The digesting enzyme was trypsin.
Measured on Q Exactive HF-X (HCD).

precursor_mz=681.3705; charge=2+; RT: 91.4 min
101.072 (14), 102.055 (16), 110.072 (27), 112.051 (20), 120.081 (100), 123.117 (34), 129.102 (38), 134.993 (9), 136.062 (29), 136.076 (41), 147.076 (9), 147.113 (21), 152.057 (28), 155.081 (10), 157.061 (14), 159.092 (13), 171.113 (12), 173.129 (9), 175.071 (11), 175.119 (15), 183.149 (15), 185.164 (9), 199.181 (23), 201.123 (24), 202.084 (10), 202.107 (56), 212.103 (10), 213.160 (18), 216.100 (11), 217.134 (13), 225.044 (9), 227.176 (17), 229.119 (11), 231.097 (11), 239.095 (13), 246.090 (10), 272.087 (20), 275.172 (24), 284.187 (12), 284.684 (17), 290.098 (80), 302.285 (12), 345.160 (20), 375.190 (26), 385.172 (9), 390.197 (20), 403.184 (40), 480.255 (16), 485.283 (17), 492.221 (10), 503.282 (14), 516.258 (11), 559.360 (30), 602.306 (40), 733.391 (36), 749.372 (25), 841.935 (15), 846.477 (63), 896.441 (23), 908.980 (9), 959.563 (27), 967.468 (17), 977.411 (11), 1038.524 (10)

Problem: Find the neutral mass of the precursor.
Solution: Neutral mass: 1360.726 Da; formula: (m/z − 1.00728) × 2.

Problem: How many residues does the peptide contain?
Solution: It has 13 residues.

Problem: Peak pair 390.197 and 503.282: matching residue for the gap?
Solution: Delta = 113.085; match: leucine or isoleucine (L/I) (residue mass 113.084).

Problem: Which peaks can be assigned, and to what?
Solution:
147.113: y1 +K
275.172: y3 +GA
390.197: y4 +D
503.282: y5 +L
733.391: y7 +MV
846.477: y8 +L
959.563: y9 +I
175.071: b2 +SS
290.098: b3 +D
403.184: b4 +L
129.102: y1-H2O
201.123: y2-NH3
157.061: b2-H2O
272.087: b3-H2O
385.172: b4-H2O
147.076: a2
375.190: a4

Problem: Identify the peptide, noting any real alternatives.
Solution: SSDLILMVLDGAK (99%)

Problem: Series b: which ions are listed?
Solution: b2, b3 and b4.